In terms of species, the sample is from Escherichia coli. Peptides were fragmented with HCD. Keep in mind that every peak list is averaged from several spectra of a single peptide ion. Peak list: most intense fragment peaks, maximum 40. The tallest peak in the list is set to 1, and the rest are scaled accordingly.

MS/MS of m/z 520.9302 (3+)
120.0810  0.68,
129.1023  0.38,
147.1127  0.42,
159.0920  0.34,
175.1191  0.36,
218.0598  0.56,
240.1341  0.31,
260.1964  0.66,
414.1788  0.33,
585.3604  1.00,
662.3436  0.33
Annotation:
147.1127 y1 +K
260.1964 y2 +I
585.3604 y5 +PLD
218.0598 b2 +GC(cam)
129.1023 y1-H2O
414.1788 b4-H2O
Suggested sequence: GC(cam)LTQMGDIPLDIK (prob. 0.90)
Modifications: carbamidomethylation on C2; Share of listed intensity explained: 62%; Bond coverage: 4 of 13; Source protein: Chorismate synthase (aroC, P12008)